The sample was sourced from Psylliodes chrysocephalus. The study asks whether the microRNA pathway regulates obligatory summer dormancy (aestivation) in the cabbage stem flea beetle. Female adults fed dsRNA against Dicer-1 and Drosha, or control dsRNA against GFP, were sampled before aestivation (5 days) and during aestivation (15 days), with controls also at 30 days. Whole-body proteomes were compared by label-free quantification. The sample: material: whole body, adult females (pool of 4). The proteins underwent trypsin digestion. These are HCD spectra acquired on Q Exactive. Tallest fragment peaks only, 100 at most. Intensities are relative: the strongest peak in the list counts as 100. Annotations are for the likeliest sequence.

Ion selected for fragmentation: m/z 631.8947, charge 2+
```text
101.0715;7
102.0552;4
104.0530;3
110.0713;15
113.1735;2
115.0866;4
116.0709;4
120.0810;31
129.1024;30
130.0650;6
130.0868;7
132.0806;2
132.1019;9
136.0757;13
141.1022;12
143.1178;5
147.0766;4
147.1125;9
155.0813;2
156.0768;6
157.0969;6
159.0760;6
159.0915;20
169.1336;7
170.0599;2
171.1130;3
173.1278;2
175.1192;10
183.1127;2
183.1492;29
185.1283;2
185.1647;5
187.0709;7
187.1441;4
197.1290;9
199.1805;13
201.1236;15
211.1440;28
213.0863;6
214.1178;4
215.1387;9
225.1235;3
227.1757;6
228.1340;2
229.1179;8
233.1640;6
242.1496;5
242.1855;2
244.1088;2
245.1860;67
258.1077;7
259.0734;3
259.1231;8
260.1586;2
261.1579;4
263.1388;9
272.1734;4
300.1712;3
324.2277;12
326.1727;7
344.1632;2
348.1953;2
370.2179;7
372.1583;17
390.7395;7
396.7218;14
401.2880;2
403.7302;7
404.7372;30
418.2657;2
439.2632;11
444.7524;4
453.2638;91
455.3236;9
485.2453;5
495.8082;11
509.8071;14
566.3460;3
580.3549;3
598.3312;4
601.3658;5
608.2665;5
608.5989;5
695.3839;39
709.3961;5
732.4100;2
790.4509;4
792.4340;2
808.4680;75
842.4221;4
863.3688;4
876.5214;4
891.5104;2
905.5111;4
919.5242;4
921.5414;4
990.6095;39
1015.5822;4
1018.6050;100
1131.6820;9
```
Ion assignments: 1018.6050 (b9), 453.2638 (b8++), 808.4680 (b7), 245.1860 (y2), 695.3839 (b6), 990.6095 (a9), 404.7372 (b7++), 183.1492 (internal PI-CO), 211.1440 (internal PI), 201.1236 (internal ID-CO), 509.8071 (b9++), 324.2277 (internal LPI), 455.3236 (y4), 132.1019 (y1), 1131.6820 (b10), 229.1179 (internal ID), 370.2179 (b3), 326.1727 (internal PID), 227.1757 (y2-H2O), 214.1178 (b2), 905.5111 (b8), 444.7524 (b8-NH3++), 790.4509 (b7-H2O), 566.3460 (b10++), 580.3549 (b5), 348.1953 (b6++)
Rank 1: VNRPIDLPILL
Assignment confidence: high, 99%
Close rivals: nothing close
Modified residues: none | Monoisotopic mass: 1261.7758 Da | Mass error: -0.8 ppm | Share of listed intensity explained: 57% | Source protein: Uncharacterized protein (PSYICH_LOCUS14928, A0A9P0GMS7) | Location: 409-419 | Specificity: one end was not made by the enzyme | Stretches of unproven order: V1-N2, P4-I5